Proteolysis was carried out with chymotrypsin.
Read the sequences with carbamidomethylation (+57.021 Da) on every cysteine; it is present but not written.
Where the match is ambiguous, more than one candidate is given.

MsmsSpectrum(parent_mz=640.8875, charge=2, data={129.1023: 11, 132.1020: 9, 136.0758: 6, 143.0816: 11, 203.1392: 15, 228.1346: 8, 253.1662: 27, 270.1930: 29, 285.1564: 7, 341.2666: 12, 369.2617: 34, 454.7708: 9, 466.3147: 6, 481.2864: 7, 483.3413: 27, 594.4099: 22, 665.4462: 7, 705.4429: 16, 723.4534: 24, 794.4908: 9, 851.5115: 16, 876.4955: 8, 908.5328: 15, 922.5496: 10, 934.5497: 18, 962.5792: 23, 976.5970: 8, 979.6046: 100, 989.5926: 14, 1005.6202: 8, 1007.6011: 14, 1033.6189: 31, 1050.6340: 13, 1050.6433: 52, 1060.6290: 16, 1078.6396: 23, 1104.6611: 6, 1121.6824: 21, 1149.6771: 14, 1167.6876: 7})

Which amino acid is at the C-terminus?
That is leucine or isoleucine (L/I).

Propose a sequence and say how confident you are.
1. IRVPKEQGVAAL (almost certain, 99%)

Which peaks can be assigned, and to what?
a9 (979.6046), a10 (1050.6433), b3 (369.2617), b2 (270.1930), b2-NH3 (253.1662), b6 (723.4534), b10 (1078.6396), b5 (594.4099), a11 (1121.6824), b7 (851.5115), b6-H2O (705.4429), b10-H2O (1060.6290), b8 (908.5328), y2 (203.1392), b11 (1149.6771), b9 (1007.6011), b9-H2O (989.5926), a3 (341.2666), AA internal (143.0816), y1 (132.1020), b8++ (454.7708), GVA internal (228.1346), QGV internal (285.1564), y11 (1167.6876), b4 (466.3147)